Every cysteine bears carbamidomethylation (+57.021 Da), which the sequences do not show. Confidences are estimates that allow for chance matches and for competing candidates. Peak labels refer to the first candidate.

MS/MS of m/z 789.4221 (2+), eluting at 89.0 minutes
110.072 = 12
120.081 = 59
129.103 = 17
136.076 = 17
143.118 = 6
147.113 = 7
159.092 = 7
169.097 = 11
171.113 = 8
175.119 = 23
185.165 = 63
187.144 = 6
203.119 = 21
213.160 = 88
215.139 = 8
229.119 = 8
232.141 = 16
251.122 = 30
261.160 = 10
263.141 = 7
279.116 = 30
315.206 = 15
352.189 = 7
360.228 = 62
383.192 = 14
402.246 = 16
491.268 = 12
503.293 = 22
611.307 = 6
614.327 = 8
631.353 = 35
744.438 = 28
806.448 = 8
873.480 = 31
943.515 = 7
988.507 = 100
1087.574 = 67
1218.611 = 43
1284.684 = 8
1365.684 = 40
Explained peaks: 175.119 (y1 +R); 232.141 (y2 +G); 402.246 (y4 +GL); 503.293 (y5 +T); 631.353 (y6 +Q); 744.438 (y7 +I); 873.480 (y8 +E); 988.507 (y9 +D); 1087.574 (y10 +V); 1218.611 (y11 +M); 1365.684 (y12 +F); 213.160 (b2 +VL); 360.228 (b3 +F); 491.268 (b4 +M); 614.327 (y6-NH3); 185.165 (a2); 143.118 (internal GL-CO); 171.113 (internal GL); 251.122 (internal FM-CO); 261.160 (internal LF); 279.116 (internal FM); 120.081 (imm(F))
Peptide: VLFMVDEIQTGLGR - almost certain, 99%
Chemical formula: C70H116N18O21S | Calculated monoisotopic mass: 1576.8283 Da | Matched intensity: 81% | Cleavages seen: 11 of 13 | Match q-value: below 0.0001 | Protein: ornithine aminotransferase (rocD, Q1CVT9) | Position in protein: 229-242 | Measured neutral mass: 1576.830 Da

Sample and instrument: Taxonomy: Myxococcus xanthus DK 1622. The study asks how PilY1 and four minor pilins contribute to type IVa pilus extension in Myxococcus xanthus. Label-free proteomics was used on whole-cell extracts of cells grown on CTT agar and on pull-downs of tagged PilY1.3 or PilW3 against tagged GFP controls, to find interaction partners within the pilus machine. Conditions of this sample: strain: DK1622 derivative. enzyme=trypsin. Measurements were performed with Q Exactive as the instrument.